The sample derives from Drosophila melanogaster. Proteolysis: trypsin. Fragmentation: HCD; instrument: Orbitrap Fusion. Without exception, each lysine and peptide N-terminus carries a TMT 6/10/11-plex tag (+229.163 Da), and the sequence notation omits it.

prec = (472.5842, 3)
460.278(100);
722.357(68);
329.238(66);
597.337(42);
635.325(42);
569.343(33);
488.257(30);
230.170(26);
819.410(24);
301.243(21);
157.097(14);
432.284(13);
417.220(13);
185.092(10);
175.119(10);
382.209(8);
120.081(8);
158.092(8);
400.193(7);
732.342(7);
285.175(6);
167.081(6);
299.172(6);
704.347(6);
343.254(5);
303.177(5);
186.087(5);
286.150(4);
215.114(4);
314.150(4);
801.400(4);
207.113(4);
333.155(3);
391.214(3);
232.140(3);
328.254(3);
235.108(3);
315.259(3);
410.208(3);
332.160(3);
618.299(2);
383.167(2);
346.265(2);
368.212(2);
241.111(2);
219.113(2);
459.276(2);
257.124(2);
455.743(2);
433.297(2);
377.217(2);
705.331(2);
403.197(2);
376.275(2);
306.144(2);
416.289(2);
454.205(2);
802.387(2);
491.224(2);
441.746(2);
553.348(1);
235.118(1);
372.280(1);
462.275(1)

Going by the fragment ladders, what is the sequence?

Precursor (3+) at m/z 472.5842: neutral mass 1414.731 Da.

y ladder from the C-terminus, baseline water + proton = 19.018:
y1 175.119: +156.101 = R
y2 232.140: +57.021 = G
y3 303.177: +71.037 = A
y4 417.220: +114.043 = N
y5 488.257: +71.037 = A
y6 635.325: +147.068 = F
y7 722.357: +87.032 = S
y8 819.410: +97.053 = P
Taking the last y ion from MH+ leaves 596.33 = an open gap

With a proton (1.007) as the starting point, the b ladder from the N-terminus reads:
b1 329.238: +328.231 = V with the terminal +229.16
b2 460.278: +131.040 = M
b3 597.337: +137.059 = H

Result: VMHPSFANAGR, 1414.734 Da (calculated).

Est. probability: 0.99
Assigned peaks: 120.08 = imm F, 157.10 = int PS-CO, 158.09 = y(1)-NH3, 167.08 = int PS-H2O, 175.12 = y(1), 185.09 = int PS, 186.09 = int AN, 207.11 = int SF-CO, 215.11 = y(2)-NH3, 219.11 = int FA, 230.17 = whole tag, 232.14 = y(2), 235.11 = int SF, 235.12 = int HP, 257.12 = int ANA, 286.15 = y(3)-NH3, 299.17 = b(3)++, 301.24 = a(1), 303.18 = y(3), 306.14 = int SFA, 314.15 = int PSF-H2O, 329.24 = b(1), 332.16 = int PSF, 333.16 = int FAN, 382.21 = b(5)-H2O++, 391.21 = b(5)++, 400.19 = y(4)-NH3, 403.20 = int PSFA, 410.21 = y(8)++, 417.22 = y(4), 432.28 = a(2), 455.74 = b(6)-H2O++, 460.28 = b(2), 488.26 = y(5), 569.34 = a(3), 597.34 = b(3), 618.30 = y(6)-NH3, 635.33 = y(6), 704.35 = y(7)-H2O, 705.33 = y(7)-NH3, 722.36 = y(7), 801.40 = y(8)-H2O, 802.39 = y(8)-NH3, 819.41 = y(8)